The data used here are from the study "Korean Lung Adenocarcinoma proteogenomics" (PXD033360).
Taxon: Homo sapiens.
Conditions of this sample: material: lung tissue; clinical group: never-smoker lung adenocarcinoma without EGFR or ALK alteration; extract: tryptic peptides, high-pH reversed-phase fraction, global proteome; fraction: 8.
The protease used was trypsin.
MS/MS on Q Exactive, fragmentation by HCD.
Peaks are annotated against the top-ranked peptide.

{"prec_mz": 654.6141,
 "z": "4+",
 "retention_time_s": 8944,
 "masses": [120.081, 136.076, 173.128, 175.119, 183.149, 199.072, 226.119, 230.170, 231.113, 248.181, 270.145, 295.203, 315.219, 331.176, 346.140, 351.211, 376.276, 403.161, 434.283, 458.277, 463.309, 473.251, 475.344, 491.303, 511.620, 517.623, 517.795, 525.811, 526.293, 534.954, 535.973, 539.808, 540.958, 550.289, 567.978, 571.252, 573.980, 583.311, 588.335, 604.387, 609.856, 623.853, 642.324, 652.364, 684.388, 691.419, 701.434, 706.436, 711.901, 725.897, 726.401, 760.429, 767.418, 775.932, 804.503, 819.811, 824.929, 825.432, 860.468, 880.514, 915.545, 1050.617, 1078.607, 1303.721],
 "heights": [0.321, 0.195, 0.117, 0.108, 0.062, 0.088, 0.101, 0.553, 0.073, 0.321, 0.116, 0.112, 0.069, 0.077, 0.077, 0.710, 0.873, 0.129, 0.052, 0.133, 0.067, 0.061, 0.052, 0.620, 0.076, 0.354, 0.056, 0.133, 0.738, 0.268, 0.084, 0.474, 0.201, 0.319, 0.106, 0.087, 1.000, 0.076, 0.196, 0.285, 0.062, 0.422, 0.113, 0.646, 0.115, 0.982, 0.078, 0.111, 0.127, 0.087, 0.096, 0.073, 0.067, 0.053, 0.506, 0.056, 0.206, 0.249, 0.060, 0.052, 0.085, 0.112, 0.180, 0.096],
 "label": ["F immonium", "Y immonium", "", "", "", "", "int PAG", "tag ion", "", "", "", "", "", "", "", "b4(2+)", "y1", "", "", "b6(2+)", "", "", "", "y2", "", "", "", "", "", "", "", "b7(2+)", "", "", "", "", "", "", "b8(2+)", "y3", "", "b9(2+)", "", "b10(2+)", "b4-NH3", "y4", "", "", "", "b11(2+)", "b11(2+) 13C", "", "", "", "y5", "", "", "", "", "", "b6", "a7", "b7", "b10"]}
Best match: [TMT6plex]-VRTDITYPAGFM[Oxidation]DVISIDK[TMT6plex]
Probability correct: 90%
Molecular formula: C112[13C]8H193N25[15N]2O35S | Precursor mass error: +7.3 ppm | Intensity explained: 55% | Cleavages seen: 12 of 18 | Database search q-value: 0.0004 | Precursor neutral mass: 2614.427 Da